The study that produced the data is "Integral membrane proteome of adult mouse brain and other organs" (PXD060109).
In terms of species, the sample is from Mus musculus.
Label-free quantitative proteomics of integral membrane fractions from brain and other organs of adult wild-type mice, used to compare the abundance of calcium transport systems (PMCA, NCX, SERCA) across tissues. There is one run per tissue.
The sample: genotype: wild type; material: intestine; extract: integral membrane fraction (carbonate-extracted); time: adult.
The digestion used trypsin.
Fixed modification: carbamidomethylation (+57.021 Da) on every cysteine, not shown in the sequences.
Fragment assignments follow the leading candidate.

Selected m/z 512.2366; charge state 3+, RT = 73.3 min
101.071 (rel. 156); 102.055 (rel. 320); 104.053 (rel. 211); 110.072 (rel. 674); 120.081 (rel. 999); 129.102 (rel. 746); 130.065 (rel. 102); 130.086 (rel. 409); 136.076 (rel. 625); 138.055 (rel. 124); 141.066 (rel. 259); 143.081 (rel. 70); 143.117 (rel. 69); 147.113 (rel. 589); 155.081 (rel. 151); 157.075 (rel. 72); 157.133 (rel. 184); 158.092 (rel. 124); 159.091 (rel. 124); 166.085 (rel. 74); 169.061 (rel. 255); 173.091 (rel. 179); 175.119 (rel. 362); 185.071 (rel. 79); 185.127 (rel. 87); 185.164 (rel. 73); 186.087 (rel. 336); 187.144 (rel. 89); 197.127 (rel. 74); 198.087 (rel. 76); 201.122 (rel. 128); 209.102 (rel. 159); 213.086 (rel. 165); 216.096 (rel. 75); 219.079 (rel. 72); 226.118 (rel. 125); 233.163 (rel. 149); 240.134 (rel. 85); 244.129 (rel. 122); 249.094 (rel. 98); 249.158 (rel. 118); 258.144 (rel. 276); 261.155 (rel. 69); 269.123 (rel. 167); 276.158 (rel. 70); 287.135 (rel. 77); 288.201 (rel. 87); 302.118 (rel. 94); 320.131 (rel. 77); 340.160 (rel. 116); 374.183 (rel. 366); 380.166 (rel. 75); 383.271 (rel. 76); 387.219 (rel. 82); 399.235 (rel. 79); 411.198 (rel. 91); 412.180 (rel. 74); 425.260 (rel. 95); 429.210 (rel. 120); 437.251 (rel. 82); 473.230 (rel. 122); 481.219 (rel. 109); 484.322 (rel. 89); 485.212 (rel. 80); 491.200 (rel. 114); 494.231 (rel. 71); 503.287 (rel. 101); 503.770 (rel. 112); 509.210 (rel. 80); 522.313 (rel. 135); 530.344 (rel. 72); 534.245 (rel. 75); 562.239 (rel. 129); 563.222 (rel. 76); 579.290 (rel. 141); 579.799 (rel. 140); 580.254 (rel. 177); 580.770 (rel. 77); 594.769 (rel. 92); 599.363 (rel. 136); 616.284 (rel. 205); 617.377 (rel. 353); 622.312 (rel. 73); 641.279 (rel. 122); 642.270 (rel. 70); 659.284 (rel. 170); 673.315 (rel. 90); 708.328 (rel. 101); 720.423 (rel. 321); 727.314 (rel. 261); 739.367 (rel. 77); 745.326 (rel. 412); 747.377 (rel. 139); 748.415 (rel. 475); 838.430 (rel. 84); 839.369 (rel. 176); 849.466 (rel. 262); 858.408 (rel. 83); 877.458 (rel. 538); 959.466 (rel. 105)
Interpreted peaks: {"101.071": "immonium Q", "102.055": "immonium E", "104.053": "immonium M", "110.072": "immonium H", "120.081": "immonium F", "158.092": "a2", "166.085": "y1", "169.061": "b2-NH3", "186.087": "b2", "226.118": "internal TAA-H2O", "244.129": "internal TAA", "269.123": "b3-H2O", "287.135": "b3", "340.160": "b4-H2O", "374.183": "y3", "380.166": "internal NQH", "411.198": "b5-H2O", "412.180": "b5-NH3", "429.210": "b5", "485.212": "y4-NH3", "509.210": "internal ENQH", "616.284": "y5", "641.279": "b12-NH3 2+", "659.284": "b7-H2O", "727.314": "y6-H2O", "745.326": "y6", "858.408": "y7", "959.466": "y8"}
Possible sequences: {"ANTAAM(+15.99)TLENQHAF": "99%"}
Intensity explained: 34% | Bonds covered: 9 of 13 | Protein: Meprin A subunit beta (Mep1b, Q61847) | Position in protein: 691-704 | Organism: Mus musculus | Residues the ladder does not order: A1-N2, N10-Q11, H12-A13